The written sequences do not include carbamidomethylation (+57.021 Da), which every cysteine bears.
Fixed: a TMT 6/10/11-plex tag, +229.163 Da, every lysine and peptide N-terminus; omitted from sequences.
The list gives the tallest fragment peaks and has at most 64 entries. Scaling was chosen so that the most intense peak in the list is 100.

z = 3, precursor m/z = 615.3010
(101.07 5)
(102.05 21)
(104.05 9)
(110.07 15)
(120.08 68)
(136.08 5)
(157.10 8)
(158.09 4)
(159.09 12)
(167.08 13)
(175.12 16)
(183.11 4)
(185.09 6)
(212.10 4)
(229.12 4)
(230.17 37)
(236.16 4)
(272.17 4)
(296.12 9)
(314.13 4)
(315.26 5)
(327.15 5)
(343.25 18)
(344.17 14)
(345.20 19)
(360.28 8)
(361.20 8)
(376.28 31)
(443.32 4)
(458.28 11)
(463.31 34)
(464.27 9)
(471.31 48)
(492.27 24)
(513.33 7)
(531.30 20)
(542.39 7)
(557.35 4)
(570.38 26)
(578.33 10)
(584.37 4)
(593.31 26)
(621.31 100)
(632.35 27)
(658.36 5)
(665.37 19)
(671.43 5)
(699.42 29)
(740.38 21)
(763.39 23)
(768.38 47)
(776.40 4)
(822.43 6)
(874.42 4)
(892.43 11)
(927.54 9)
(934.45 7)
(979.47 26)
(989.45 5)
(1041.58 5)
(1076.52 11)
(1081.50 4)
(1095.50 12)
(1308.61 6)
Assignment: DFEFPSEMTGIWR
Probability: 0.99
Modified residues: only the fixed ones | Formula: C82[13C]4H123N18[15N]O24S | Calculated mass: 1842.8814 Da | Precursor mass error: -0.1 ppm | Matched intensity: 62% | Bonds covered: 11 of 12 | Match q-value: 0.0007 | From protein: Chloride intracellular channel protein 6 (CLIC6, Q96NY7) | Taxon: Homo sapiens | Order not fixed by the main ion series: G10-I11
Peak labels:
(101.07 5) <unknown>
(102.05 21) <immonium E>
(104.05 9) <immonium M>
(110.07 15) <unknown>
(120.08 68) <immonium F>
(136.08 5) <unknown>
(157.10 8) <int(PS-CO)>
(158.09 4) <y1-NH3>
(159.09 12) <immonium W>
(167.08 13) <int(PS-H2O)>
(175.12 16) <y1>
(183.11 4) <unknown>
(185.09 6) <int(PS)>
(212.10 4) <unknown>
(229.12 4) <unknown>
(230.17 37) <whole tag>
(236.16 4) <unknown>
(272.17 4) <unknown>
(296.12 9) <int(PSE-H2O)>
(314.13 4) <int(PSE)>
(315.26 5) <unknown>
(327.15 5) <unknown>
(343.25 18) <unknown>
(344.17 14) <y2-NH3>
(345.20 19) <b1>
(360.28 8) <unknown>
(361.20 8) <y2>
(376.28 31) <unknown>
(443.32 4) <unknown>
(458.28 11) <unknown>
(463.31 34) <unknown>
(464.27 9) <a2>
(471.31 48) <unknown>
(492.27 24) <b2>
(513.33 7) <unknown>
(531.30 20) <y4>
(542.39 7) <unknown>
(557.35 4) <unknown>
(570.38 26) <unknown>
(578.33 10) <unknown>
(584.37 4) <unknown>
(593.31 26) <a3>
(621.31 100) <b3>
(632.35 27) <y5>
(658.36 5) <unknown>
(665.37 19) <unknown>
(671.43 5) <unknown>
(699.42 29) <unknown>
(740.38 21) <a4>
(763.39 23) <y6>
(768.38 47) <b4>
(776.40 4) <unknown>
(822.43 6) <unknown>
(874.42 4) <y7-H2O>
(892.43 11) <y7>
(927.54 9) <unknown>
(934.45 7) <b6-H2O>
(979.47 26) <y8>
(989.45 5) <unknown>
(1041.58 5) <unknown>
(1076.52 11) <y9>
(1081.50 4) <b7>
(1095.50 12) <unknown>
(1308.61 6) <unknown>

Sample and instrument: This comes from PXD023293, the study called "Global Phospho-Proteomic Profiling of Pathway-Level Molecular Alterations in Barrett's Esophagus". The sample was obtained from Homo sapiens. Biopsies lysed in 8 M urea, homogenized, reduced/alkylated, trypsin digested, TMT-11plex labelled and pooled; offline reverse-phase fractionation (discovery cohort); TiO2 phosphopeptide enrichment; Easy nLC 1200 nanoflow LC on Q Exactive HF-X, HCD; MaxQuant search. Recorded for this sample: material: esophageal biopsy; multiplexed: Barrett's esophagus, paired adjacent normal and non-Barrett's control biopsies. The protease here was trypsin. Analysis was carried out on Q Exactive HF-X. The peak lists were processed by MaxQuant, which moves fragments of known charge to their 1+ m/z.